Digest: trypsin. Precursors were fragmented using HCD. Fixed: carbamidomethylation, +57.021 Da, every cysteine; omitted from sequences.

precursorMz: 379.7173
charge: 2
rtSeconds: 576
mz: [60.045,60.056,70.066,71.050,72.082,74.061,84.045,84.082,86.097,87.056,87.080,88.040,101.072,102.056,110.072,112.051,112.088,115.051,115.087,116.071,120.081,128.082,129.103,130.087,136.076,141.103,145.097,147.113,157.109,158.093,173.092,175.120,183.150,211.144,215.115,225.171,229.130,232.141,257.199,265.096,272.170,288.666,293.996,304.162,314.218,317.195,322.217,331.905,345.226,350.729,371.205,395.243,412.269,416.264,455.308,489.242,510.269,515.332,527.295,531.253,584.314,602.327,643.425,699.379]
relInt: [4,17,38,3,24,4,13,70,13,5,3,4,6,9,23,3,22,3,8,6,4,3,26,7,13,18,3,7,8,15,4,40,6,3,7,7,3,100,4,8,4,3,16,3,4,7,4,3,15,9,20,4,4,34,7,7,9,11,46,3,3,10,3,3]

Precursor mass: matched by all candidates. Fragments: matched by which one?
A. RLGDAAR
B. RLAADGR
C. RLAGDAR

Final answer: B, RLAADGR. Match counts for b and y ions: 5 for A, 7 for B and 4 for C.

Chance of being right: 99%
Labelled peaks:
m/z 232.14: y2
m/z 527.30: b5
m/z 175.12: y1
m/z 112.09: imm R-NH3
m/z 371.21: p-NH3(2+)
m/z 158.09: y1-NH3
m/z 86.10: imm L/I
m/z 602.33: y6
m/z 510.27: b5-NH3
m/z 157.11: y1-H2O
m/z 489.24: y5
m/z 215.12: y2-NH3
m/z 412.27: b4
m/z 395.24: b4-NH3
m/z 88.04: imm D
m/z 584.31: b6